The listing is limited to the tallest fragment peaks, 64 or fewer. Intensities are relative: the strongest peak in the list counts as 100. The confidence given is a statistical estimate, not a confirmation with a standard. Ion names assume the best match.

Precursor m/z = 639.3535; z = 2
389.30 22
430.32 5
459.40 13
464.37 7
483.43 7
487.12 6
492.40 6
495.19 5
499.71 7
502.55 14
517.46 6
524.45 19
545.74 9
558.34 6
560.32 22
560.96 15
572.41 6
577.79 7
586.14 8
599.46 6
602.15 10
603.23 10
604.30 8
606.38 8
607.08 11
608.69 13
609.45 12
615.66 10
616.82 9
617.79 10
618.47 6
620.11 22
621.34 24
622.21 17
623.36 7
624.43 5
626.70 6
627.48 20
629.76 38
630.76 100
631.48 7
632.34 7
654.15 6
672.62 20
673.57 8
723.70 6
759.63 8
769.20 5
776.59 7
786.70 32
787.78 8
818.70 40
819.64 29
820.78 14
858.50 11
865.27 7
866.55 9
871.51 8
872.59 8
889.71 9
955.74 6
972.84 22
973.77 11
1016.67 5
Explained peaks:
* 389.30 = y3 +TIR
* 502.55 = y4 +L
* 615.66 = y5 +L
* 672.62 = y6 +G
* 786.70 = y7 +N
* 972.84 = y8 +W
* 492.40 = b4
* 606.38 = b5 +N
* 776.59 = b7 +GL
* 889.71 = b8 +L
* 955.74 = y8-NH3
* 759.63 = b7-NH3
* 464.37 = a4
* 630.76 = p-H2O(2+)
* 673.57 = y6 M+1
* 787.78 = y7 M+1
* 973.77 = y8 M+1
Matches:
1. ASFWNGLLTIR | very high
Modifications: none
Molecular formula: C60H92N16O15
Explained intensity: 36%
Backbone bonds with an ion: 6 of 10
Neutral mass: 1276.692 Da

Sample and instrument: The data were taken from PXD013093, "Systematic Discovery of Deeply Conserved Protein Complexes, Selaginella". Organism: Selaginella moellendorffii. Experimental condition: run type: fraction series; material: green tissue; extract: native protein extract, size exclusion chromatography; fraction: SEC fraction 06. Proteolysis was carried out with trypsin. Source instrument: Orbitrap Fusion Lumos. Fragments were measured at unit resolution, so match them within 0.5 m/z.